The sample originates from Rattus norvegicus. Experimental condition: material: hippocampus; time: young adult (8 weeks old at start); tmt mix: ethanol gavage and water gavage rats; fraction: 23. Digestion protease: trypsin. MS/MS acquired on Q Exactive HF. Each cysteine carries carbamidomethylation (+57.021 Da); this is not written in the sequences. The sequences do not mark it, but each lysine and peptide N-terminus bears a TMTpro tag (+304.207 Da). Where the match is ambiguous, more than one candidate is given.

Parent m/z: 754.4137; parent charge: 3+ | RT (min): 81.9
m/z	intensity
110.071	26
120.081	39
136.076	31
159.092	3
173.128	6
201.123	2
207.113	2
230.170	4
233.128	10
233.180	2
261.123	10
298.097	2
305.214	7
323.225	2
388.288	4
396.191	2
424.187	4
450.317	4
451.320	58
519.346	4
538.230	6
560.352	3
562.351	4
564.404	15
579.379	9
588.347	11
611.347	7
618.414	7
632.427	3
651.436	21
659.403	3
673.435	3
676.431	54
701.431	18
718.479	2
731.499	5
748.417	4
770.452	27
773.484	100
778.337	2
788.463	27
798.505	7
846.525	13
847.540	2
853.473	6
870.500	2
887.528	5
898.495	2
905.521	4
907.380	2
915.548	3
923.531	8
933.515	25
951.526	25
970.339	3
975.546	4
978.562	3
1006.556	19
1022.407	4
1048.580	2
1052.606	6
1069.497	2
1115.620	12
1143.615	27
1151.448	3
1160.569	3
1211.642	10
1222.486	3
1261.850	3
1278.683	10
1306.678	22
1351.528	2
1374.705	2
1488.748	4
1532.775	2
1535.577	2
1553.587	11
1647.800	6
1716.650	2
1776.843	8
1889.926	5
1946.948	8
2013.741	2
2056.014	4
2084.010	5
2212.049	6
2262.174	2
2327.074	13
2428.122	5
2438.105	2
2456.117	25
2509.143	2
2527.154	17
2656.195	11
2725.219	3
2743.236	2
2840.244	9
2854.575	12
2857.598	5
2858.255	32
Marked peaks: 451.320: y1 | 579.379: y2 | 676.431: y3 | 773.484: y4 | 887.528: y5 | 588.347: b2 | 701.431: b3 | 788.463: b4 | 951.526: b5 | 1048.580: b6 | 1211.642: b7 | 1374.705: b8 | 1488.748: b9 | 562.351: y2-NH3 | 659.403: y3-NH3 | 870.500: y5-NH3 | 770.452: b4-H2O | 933.515: b5-H2O | 560.352: a2 | 673.435: a3 | 923.531: a5 | 748.417: precursor-H2O+++ | 173.128: internal LS-CO | 201.123: internal LS | 233.128: internal YP-CO | 261.123: internal YP | 424.187: internal YPY | 538.230: internal PYYN | 136.076: imm Y | 159.092: imm W | 305.214: cleaved tag
Proposed peptide: PWLSYPYYNPPQK
P(correct): 0.99
Other possibilities: none
Mods: only the fixed ones
Chemical formula: C98[13C]14H159N19[15N]4O26
Monoisotopic mass: 2260.2178 Da
Precursor mass error: +0.7 ppm
Share of listed intensity explained: 48%
Cleavages seen: 11 of 12
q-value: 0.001
From protein: Prenylcysteine oxidase 1 (Pcyox1, Q99ML5)
Organism: Rattus norvegicus
Measured neutral mass: 2260.219 Da
Residues the ladder does not order: P1-W2